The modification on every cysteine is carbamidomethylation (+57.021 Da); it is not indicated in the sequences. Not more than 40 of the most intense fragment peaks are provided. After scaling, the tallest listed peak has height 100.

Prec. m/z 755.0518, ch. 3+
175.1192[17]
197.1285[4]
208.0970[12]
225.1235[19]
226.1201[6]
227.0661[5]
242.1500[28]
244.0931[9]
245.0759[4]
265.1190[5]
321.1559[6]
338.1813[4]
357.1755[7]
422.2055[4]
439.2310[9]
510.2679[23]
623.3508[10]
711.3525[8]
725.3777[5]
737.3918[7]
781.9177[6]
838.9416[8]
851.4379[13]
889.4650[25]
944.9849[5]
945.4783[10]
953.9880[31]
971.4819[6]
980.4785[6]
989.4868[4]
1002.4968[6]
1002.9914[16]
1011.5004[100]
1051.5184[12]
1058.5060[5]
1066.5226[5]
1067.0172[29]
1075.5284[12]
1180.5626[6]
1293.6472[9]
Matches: {"LQDETNLRLEAENNLATYR": 0.99}
Chemical formula: C95H155N29O35
Calculated monoisotopic mass: 2262.1240 Da
Mass error: +4.2 ppm
Explained intensity: 91%
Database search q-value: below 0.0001
From protein: Glial fibrillary acidic protein (GFAP, A0ABI7WV05)
Taxon: Felis catus
What each peak is: 175.1192 (y1), 225.1235 (b2-NH3), 227.0661 (internal DE-H2O), 242.1500 (b2), 244.0931 (internal QD), 245.0759 (internal DE), 265.1190 (internal TY), 321.1559 (y2-NH3), 338.1813 (y2), 357.1755 (b3), 422.2055 (y3-NH3), 439.2310 (y3), 510.2679 (y4), 623.3508 (y5), 725.3777 (y12(2+)), 737.3918 (y6), 781.9177 (y13(2+)), 838.9416 (y14(2+)), 851.4379 (y7), 889.4650 (y15(2+)), 944.9849 (y16-H2O(2+)), 945.4783 (y16-NH3(2+)), 953.9880 (y16(2+)), 980.4785 (y8), 1002.4968 (y17-H2O(2+)), 1002.9914 (y17-NH3(2+)), 1011.5004 (y17(2+)), 1051.5184 (y9), 1066.5226 (y18-H2O(2+)), 1067.0172 (y18-NH3(2+)), 1075.5284 (y18(2+)), 1180.5626 (y10), 1293.6472 (y11)

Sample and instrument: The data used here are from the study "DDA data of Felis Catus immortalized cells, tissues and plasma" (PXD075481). The sample under study is from Felis catus. Resource study building a PeptideAtlas of the domestic cat proteome from immortalized feline cell lines, several tissues and serum using DDA proteomics. Tissues come from a single healthy cat, acquired as technical replicate runs; the aim is identification coverage, not comparison between groups. Tissue homogenized in 8 M urea, reduced (TCEP), alkylated (iodoacetamide), trypsin digested, C18 cleaned; nanoLC DDA on Q Exactive HF, mostly 4 h gradients, three replicate runs per tissue. Recorded for this sample: material: brain tissue; health: healthy. Digestion enzyme: trypsin. Fragment spectra were generated by HCD and measured on Q Exactive HF.